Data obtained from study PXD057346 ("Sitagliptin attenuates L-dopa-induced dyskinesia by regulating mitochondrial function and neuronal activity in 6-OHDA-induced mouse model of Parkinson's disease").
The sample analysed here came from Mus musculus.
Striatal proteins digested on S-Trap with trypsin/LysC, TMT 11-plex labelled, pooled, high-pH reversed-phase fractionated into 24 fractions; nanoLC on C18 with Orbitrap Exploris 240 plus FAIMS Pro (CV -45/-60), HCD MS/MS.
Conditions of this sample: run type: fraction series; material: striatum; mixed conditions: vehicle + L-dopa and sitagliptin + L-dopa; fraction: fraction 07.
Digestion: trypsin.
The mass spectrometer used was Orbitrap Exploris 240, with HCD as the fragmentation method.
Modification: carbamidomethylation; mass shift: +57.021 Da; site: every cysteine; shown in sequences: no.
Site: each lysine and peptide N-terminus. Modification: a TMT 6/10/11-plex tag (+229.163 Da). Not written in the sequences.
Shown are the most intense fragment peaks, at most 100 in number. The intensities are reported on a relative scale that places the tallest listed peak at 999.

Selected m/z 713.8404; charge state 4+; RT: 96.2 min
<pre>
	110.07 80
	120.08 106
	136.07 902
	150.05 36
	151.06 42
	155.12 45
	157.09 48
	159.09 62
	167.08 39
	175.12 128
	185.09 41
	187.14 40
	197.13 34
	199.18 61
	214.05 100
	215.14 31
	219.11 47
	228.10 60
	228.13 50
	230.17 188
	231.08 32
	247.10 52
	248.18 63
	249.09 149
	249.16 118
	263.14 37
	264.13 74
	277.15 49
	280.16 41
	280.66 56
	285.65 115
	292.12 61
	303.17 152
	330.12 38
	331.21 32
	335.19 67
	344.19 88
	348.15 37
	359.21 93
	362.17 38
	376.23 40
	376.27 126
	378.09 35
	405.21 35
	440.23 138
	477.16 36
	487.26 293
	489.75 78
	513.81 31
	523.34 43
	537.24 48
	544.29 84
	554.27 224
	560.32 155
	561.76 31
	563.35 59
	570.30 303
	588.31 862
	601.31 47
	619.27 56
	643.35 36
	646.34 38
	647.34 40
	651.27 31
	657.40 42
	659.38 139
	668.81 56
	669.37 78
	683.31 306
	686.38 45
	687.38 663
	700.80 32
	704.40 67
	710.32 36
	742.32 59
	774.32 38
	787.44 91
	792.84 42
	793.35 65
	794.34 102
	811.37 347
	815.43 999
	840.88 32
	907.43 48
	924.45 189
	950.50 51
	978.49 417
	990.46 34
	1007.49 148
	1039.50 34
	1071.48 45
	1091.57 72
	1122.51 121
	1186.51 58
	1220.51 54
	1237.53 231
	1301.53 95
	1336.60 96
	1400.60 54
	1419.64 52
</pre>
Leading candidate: EQTVQYILTM[+15.9949]VDDM[+15.9949]LQENHQR
Certainty: confident
Chemical formula: C117[13C]4H195N32[15N]O42S2
Calculated mass: 2851.3683 Da
Backbone bonds with an ion: 19 of 20
Neutral mass: 2851.332 Da
Order not shown by the fragments: L8-T9
What each peak is: imm. H at 110.07, imm. Y at 136.07, y1 at 175.12, internal LT-CO at 187.14, internal LT-H2O at 197.13, internal LT at 215.14, internal M[+15.9949]V-CO at 219.11, internal VQ at 228.13, cleaved tag at 230.17, internal TM[+15.9949]-H2O at 231.08, internal M[+15.9949]V at 247.10, internal TM[+15.9949] at 249.09, internal YI-CO at 249.16, internal QY-CO at 264.13, internal YI at 277.15, internal QY at 292.12, y2 at 303.17, internal VDD at 330.12, a1 at 331.21, internal TM[+15.9949]V at 348.15, b1 at 359.21, internal LTM[+15.9949] at 362.17, internal DDM[+15.9949] at 378.09, internal QYI at 405.21, y3 at 440.23, internal M[+15.9949]VDD at 477.16, b2 at 487.26, y4-NH3 at 537.24, y4 at 554.27, a3 at 560.32, b3-H2O at 570.30, b3 at 588.31, y10-CH4SO²⁺ at 619.27, y10²⁺ at 651.27, a4 at 659.38, y11-CH4SO²⁺ at 668.81, b4-H2O at 669.37, y5 at 683.31, b4 at 687.38, y11²⁺ at 700.80, y12-CH4SO²⁺ at 742.32, y12²⁺ at 774.32, a5 at 787.44, y6-H2O at 793.35, y6-NH3 at 794.34, y6 at 811.37, b5 at 815.43, y7-NH3 at 907.43, y7 at 924.45, a6 at 950.50, b6 at 978.49, y8-CH4SO at 1007.49, y8 at 1071.48, b7 at 1091.57, y9-CH4SO at 1122.51, y9 at 1186.51, y10-CH4SO at 1237.53, y10 at 1301.53, y11-CH4SO at 1336.60, y11 at 1400.60